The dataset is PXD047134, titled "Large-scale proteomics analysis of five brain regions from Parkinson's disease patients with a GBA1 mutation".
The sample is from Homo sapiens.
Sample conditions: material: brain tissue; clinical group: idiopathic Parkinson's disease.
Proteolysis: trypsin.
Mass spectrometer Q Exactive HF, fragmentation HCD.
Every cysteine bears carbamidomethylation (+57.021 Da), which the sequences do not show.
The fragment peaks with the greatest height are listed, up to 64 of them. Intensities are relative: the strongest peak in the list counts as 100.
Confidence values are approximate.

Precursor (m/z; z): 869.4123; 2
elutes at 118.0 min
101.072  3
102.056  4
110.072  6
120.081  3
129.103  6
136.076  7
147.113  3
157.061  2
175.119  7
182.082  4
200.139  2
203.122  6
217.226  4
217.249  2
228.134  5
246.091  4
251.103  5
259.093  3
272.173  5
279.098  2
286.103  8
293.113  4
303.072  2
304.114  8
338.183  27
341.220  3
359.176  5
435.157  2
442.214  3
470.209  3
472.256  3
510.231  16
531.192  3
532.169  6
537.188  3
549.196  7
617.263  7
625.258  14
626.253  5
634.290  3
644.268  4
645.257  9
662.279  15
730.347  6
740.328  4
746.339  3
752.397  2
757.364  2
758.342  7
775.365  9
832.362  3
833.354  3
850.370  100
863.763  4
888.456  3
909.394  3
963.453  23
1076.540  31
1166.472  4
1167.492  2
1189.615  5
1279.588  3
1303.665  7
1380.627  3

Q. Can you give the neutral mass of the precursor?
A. It is 1736.810 Da, since (m/z − 1.00728) × 2 gives that value.

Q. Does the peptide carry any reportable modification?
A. Negative.

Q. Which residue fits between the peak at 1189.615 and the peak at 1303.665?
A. The match is asparagine (N): gap 114.050, residue mass 114.043.

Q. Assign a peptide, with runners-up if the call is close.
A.
1. SSEMNILIPQDGDYR	99%

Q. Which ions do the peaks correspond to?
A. 850.37 = y7; 1076.54 = y9; 338.18 = y2; 963.45 = y8; 510.23 = y4; 662.28 = b6; 625.26 = y5; 645.26 = b6-NH3; 775.37 = b7; 304.11 = b3; 286.10 = b3-H2O; 136.08 = immonium Y; 549.20 = b5; 758.34 = b7-NH3; 175.12 = y1; 1303.67 = y11; 532.17 = b5-NH3; 1189.62 = y10; 359.18 = int(MNI); 251.10 = int(DY-CO); 228.13 = int(NI); 102.06 = immonium E; 644.27 = b6-H2O; 246.09 = int(MN); 888.46 = b8; 101.07 = immonium Q; 634.29 = a6; 341.22 = int(NIL); 832.36 = y7-H2O; 472.26 = int(MNIL); 531.19 = b5-H2O; 435.16 = b4; 279.10 = int(DY); 757.36 = b7-H2O; 157.06 = b2-H2O; 200.14 = int(NI-CO)

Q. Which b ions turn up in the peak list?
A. b3, b4, b5, b6, b7 and b8.

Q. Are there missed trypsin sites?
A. It has none.

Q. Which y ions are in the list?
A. y1, y2, y4, y5, y7, y8, y9, y10 and y11.